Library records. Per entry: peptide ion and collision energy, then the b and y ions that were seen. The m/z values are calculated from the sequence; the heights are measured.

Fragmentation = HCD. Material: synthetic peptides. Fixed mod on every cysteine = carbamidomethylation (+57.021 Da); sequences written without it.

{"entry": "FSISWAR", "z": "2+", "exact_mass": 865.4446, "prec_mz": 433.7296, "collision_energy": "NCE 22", "MZ": [175.119, 235.108, 246.156, 316.679, 348.192, 360.195, 432.235, 435.224, 519.267, 632.352, 719.383], "rel_int": [3.2, 50.0, 5.7, 16.9, 3.1, 1.9, 22.5, 4.4, 97.8, 100.0, 63.0], "label": ["y1+", "b2+", "y2+", "y5++", "b3+", "y6++", "y3+", "b4+", "y4+", "y5+", "y6+"]}

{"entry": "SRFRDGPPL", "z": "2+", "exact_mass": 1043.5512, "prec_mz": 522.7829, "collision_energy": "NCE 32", "MZ": [229.155, 244.140, 274.159, 326.207, 331.672, 360.183, 383.229, 408.709, 457.236, 479.267, 547.310, 654.357, 662.337, 719.358, 801.425], "rel_int": [20.8, 7.3, 1.7, 23.0, 100.0, 7.8, 15.6, 11.6, 9.1, 3.2, 3.8, 2.3, 19.4, 5.7, 26.6], "label": ["y2+", "b2+", "b4++", "y3+", "b5++", "b6++", "y4+", "b7++", "b8++", "y8++", "b4+", "y6+", "b5+", "b6+", "y7+"]}

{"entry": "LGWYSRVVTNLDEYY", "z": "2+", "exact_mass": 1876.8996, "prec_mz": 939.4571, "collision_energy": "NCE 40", "MZ": [171.113, 182.081, 345.145, 357.192, 431.732, 481.266, 520.255, 531.790, 607.287, 645.354, 763.389, 862.457, 961.525, 1062.573, 1176.616, 1271.627, 1289.700, 1358.659, 1404.727, 1521.722, 1533.770], "rel_int": [9.6, 42.2, 42.4, 31.6, 1.9, 2.2, 8.5, 1.4, 3.6, 2.7, 56.6, 27.1, 35.8, 15.4, 46.8, 1.9, 7.0, 5.9, 100.0, 3.0, 17.7], "label": ["b2+", "y1+", "y2+", "b3+", "b7++", "b8++", "b4+", "b9++", "b5+", "b11++", "b6+", "b7+", "b8+", "b9+", "b10+", "y10+", "b11+", "y11+", "b12+", "y12+", "b13+"]}

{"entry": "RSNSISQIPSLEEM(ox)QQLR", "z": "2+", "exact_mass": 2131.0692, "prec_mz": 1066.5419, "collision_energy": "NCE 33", "MZ": [175.119, 358.183, 416.262, 544.320, 645.331, 691.356, 773.390, 820.398, 886.474, 983.527, 1246.610, 1312.686, 1441.728], "rel_int": [62.4, 6.2, 6.6, 7.7, 8.2, 18.8, 20.8, 10.7, 100.0, 11.1, 21.1, 25.5, 30.7], "label": ["y1+", "b3+", "y3+", "y4+", "b6+", "y5+", "b7+", "y6+", "b8+", "b9+", "y10+", "b12+", "b13+"]}

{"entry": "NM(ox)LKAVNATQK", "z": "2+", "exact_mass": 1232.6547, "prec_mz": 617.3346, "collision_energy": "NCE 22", "MZ": [147.113, 262.086, 275.171, 375.170, 376.219, 447.256, 486.795, 503.265, 544.282, 560.313, 561.299, 574.302, 660.367, 673.370, 731.405, 787.413, 858.450, 859.500, 959.498, 972.584, 1087.556], "rel_int": [30.3, 98.8, 31.7, 72.3, 19.0, 12.7, 13.9, 26.0, 13.4, 19.6, 47.0, 20.9, 28.5, 30.1, 100.0, 12.1, 10.8, 65.1, 27.1, 60.7, 28.9], "label": ["y1+", "b2+", "y2+", "b3+", "y3+", "y4+", "y9++", "b4+", "b10++", "y10++", "y5+", "b5+", "y6+", "b6+", "y7+", "b7+", "b8+", "y8+", "b9+", "y9+", "b10+"]}

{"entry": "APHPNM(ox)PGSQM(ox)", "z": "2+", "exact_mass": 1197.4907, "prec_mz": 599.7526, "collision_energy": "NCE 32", "MZ": [166.053, 294.112, 306.156, 332.647, 381.144, 409.684, 453.200, 535.218, 664.287, 818.361, 905.393, 1033.452], "rel_int": [100.0, 17.4, 36.7, 9.9, 4.9, 8.8, 8.1, 49.8, 63.5, 28.7, 23.9, 25.6], "label": ["y1+", "y2+", "b3+", "b6++", "y3+", "b8++", "b9++", "y5+", "b6+", "b8+", "b9+", "b10+"]}

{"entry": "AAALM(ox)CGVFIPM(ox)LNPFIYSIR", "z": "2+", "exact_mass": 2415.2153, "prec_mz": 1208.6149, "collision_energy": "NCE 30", "MZ": [143.081, 175.119, 214.119, 288.203, 327.203, 375.235, 474.238, 538.298, 634.269, 651.382, 691.290, 790.359, 895.504, 937.427, 1009.547, 1050.511, 1366.719, 1479.803, 1626.871, 1782.961], "rel_int": [2.9, 8.9, 14.3, 2.2, 9.9, 10.4, 11.7, 24.3, 3.7, 3.6, 3.6, 22.8, 35.1, 25.0, 13.2, 7.8, 100.0, 11.1, 10.8, 2.9], "label": ["b2+", "y1+", "b3+", "y2+", "b4+", "y3+", "b5+", "y4+", "b6+", "y5+", "b7+", "b8+", "y7+", "b9+", "y8+", "b10+", "y11+", "y12+", "y13+", "y15+"]}

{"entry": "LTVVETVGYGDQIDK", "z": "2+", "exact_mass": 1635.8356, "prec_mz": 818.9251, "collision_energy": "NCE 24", "MZ": [147.113, 215.139, 262.140, 314.207, 375.224, 413.276, 503.282, 542.318, 548.269, 612.791, 618.309, 643.366, 662.325, 675.331, 711.859, 742.435, 762.383, 799.456, 838.394, 895.416, 962.519, 994.484, 1019.541, 1095.532, 1134.568, 1224.574, 1262.626, 1323.643, 1375.710, 1422.711, 1490.737, 1523.759], "rel_int": [3.1, 10.7, 10.2, 15.6, 4.5, 14.5, 5.4, 8.8, 0.8, 1.4, 4.9, 8.0, 3.0, 28.3, 3.7, 5.2, 1.1, 3.6, 22.7, 100.0, 2.3, 27.8, 0.5, 41.1, 0.4, 42.7, 1.5, 25.8, 1.5, 7.5, 0.9, 0.8], "label": ["y1+", "b2+", "y2+", "b3+", "y3+", "b4+", "y4+", "b5+", "y10++", "y11++", "y5+", "b6+", "y12++", "y6+", "y13++", "b7+", "y14++", "b8+", "y7+", "y8+", "b9+", "y9+", "b10+", "y10+", "b11+", "y11+", "b12+", "y12+", "b13+", "y13+", "b14+", "y14+"]}

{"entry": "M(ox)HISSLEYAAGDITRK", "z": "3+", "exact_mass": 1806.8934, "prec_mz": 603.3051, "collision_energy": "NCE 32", "MZ": [147.113, 259.176, 285.102, 303.214, 316.690, 343.171, 345.201, 380.719, 398.186, 404.262, 407.692, 416.238, 485.218, 489.223, 497.769, 517.346, 524.742, 562.291, 572.250, 662.349, 685.334, 689.394, 705.865, 760.431, 762.407, 814.376, 830.936, 831.468, 977.440, 994.532, 1048.477, 1119.514, 1123.574], "rel_int": [11.0, 4.5, 17.5, 3.5, 2.6, 4.7, 13.6, 27.0, 20.1, 11.9, 11.8, 17.2, 5.4, 16.7, 12.5, 23.5, 7.7, 4.2, 10.6, 5.3, 18.2, 91.4, 14.2, 91.0, 18.1, 100.0, 4.5, 53.6, 24.0, 20.4, 7.4, 2.3, 3.4], "label": ["y1+", "y4++", "b2+", "y2+", "y5++", "b6++", "y6++", "y7++", "b3+", "y3+", "b7++", "y8++", "b4+", "b8++", "y9++", "y4+", "b9++", "y10++", "b5+", "y12++", "b6+", "y6+", "y13++", "y7+", "y14++", "b7+", "y15++", "y8+", "b8+", "y9+", "b9+", "b10+", "y10+"]}

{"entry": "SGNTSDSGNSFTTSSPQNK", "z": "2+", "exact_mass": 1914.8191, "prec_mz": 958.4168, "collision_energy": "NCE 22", "MZ": [261.156, 360.151, 486.267, 562.210, 573.299, 649.242, 660.331, 761.379, 820.307, 829.369, 862.427, 1009.495, 1054.407, 1096.527, 1210.570, 1267.591, 1343.535, 1354.623, 1430.567, 1469.650], "rel_int": [11.9, 12.7, 100.0, 21.0, 52.7, 10.1, 46.0, 40.6, 13.4, 18.8, 57.3, 18.1, 12.4, 31.5, 15.6, 30.7, 12.7, 28.2, 28.1, 18.0], "label": ["y2+", "b4+", "y4+", "b6+", "y5+", "b7+", "y6+", "y7+", "b9+", "y16++", "y8+", "y9+", "b11+", "y10+", "y11+", "y12+", "b14+", "y13+", "b15+", "y14+"]}

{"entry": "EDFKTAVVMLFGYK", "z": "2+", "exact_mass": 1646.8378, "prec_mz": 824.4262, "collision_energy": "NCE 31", "MZ": [147.113, 245.077, 310.176, 367.198, 392.145, 511.255, 514.266, 520.240, 621.288, 627.350, 628.857, 692.325, 702.391, 758.391, 759.905, 791.393, 857.459, 890.462, 956.527, 1021.502, 1027.564, 1128.612, 1134.586, 1256.707, 1338.676], "rel_int": [14.7, 30.8, 8.0, 25.0, 6.6, 4.5, 26.5, 4.9, 15.1, 16.9, 23.8, 9.1, 22.1, 21.6, 3.3, 6.4, 40.7, 6.1, 32.5, 6.0, 57.0, 100.0, 5.2, 10.3, 3.0], "label": ["y1+", "b2+", "y2+", "y3+", "b3+", "b9++", "y4+", "b4+", "b5+", "y5+", "y11++", "b6+", "y12++", "y6+", "y13++", "b7+", "y7+", "b8+", "y8+", "b9+", "y9+", "y10+", "b10+", "y11+", "b12+"]}

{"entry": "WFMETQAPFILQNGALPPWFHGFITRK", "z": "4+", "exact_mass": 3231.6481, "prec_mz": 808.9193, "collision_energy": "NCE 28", "MZ": [147.113, 334.155, 404.262, 429.751, 462.587, 465.195, 503.285, 517.346, 594.238, 596.325, 644.851, 693.378, 721.436, 749.919, 785.438, 813.949, 823.344, 858.494, 870.970, 894.381, 935.000, 991.542, 1005.563, 1138.503, 1170.144, 1191.642, 1251.587, 1288.695, 1364.671, 1385.748], "rel_int": [1.6, 8.5, 1.5, 1.9, 1.0, 2.0, 1.5, 1.1, 2.9, 2.3, 9.0, 100.0, 5.7, 10.7, 4.3, 13.6, 3.6, 6.7, 13.8, 11.8, 5.0, 5.4, 4.5, 8.1, 2.4, 1.5, 6.5, 6.1, 1.3, 18.8], "label": ["y1+", "b2+", "y3+", "y7++", "y11+++", "b3+", "y8++", "y4+", "b4+", "y9++", "y10++", "y11++", "y6+", "y12++", "y13++", "y14++", "b6+", "y7+", "y15++", "b7+", "y16++", "y17++", "y8+", "b9+", "y20++", "y9+", "b10+", "y10+", "b11+", "y11+"]}